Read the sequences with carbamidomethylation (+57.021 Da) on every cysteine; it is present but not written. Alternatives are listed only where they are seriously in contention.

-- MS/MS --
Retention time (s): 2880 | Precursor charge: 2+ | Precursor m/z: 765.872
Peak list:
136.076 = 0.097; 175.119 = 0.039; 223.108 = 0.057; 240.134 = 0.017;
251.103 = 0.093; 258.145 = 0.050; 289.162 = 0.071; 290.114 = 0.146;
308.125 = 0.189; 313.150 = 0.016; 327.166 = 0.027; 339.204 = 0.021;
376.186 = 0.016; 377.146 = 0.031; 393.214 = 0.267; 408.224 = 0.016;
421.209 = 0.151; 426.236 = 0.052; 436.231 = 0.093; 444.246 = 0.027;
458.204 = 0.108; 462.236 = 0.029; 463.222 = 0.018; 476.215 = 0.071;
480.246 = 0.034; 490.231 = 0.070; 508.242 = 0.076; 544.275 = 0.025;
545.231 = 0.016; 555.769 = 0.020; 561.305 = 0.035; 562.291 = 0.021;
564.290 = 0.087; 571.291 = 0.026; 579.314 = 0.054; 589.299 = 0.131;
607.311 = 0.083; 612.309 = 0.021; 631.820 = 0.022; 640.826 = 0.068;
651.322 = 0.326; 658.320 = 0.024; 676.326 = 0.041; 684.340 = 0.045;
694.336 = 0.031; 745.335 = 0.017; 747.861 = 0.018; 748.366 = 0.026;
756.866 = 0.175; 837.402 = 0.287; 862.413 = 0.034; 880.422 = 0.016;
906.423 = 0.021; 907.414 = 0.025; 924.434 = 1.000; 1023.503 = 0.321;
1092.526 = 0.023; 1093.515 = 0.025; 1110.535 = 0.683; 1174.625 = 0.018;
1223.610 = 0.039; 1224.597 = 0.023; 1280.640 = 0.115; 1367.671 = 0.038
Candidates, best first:
  YSGLSVSWSQFNR (prob. 0.99)
Modified residues: none | Molecular formula: C69H99N19O21 | Theoretical neutral mass: 1529.7263 Da | Backbone bonds with an ion: 12 of 12 | Precursor neutral mass: 1529.729 Da
Assigned peaks: 136.076: immonium Y, 175.119: y1, 223.108: a2, 240.134: int. SGL-H2O, 251.103: b2, 258.145: int. SGL, 289.162: y2, 290.114: b3-H2O, 308.125: b3, 393.214: a4, 421.209: b4, 436.231: y3, 480.246: a5, 490.231: b5-H2O, 508.242: b5, 555.769: y9²⁺, 564.290: y4, 579.314: a6, 589.299: b6-H2O, 607.311: b6, 612.309: y10²⁺, 631.820: y11-H2O²⁺, 640.826: y11²⁺, 651.322: y5, 676.326: b7-H2O, 684.340: y12²⁺, 694.336: b7, 756.866: prec-H2O²⁺, 837.402: y6, 862.413: b8-H2O, 880.422: b8, 906.423: y7-H2O, 907.414: y7-NH3, 924.434: y7, 1023.503: y8, 1092.526: y9-H2O, 1093.515: y9-NH3, 1110.535: y9, 1223.610: y10, 1280.640: y11, 1367.671: y12

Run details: Sample: Homo sapiens. Spectra were acquired by HCD fragmentation.